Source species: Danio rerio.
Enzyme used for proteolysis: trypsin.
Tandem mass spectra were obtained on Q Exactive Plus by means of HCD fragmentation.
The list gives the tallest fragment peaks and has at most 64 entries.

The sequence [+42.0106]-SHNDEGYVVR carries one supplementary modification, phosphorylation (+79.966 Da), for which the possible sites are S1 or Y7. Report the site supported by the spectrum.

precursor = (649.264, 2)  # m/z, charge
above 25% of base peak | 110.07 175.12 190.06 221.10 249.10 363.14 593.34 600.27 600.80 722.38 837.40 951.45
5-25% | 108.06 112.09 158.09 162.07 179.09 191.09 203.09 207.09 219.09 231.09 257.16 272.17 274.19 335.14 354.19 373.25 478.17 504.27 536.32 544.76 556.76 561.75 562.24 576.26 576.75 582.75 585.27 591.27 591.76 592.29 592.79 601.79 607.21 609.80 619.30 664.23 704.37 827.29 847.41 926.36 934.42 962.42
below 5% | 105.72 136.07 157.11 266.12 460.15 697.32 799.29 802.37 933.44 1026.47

Modification site S1, peptide [+42.0106]-S[+79.9663]HNDEGYVVR. It is S1, and not Y7, that fits y6 at 722.38, y7 at 837.40 and y8 at 951.45.

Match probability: 99%
Fragment annotation: 951.45 -> y8; 600.27 -> p-H3PO4^2; 249.10 -> b2-H3PO4; 175.12 -> y1; 837.40 -> y7; 722.38 -> y6; 110.07 -> imm(H); 593.34 -> y5; 363.14 -> b3-H3PO4; 934.42 -> y8-NH3; 478.17 -> b4-H3PO4; 704.37 -> y6-H2O; 257.16 -> y2-NH3; 827.29 -> b7-H3PO4; 373.25 -> y3; 274.19 -> y2; 544.76 -> y9^2; 158.09 -> y1-NH3; 664.23 -> b6-H3PO4; 112.09 -> imm(R-NH3); 607.21 -> b5-H3PO4; 536.32 -> y4; 926.36 -> b8-H3PO4; 933.44 -> y8-H2O; 136.07 -> imm(Y); 157.11 -> y1-H2O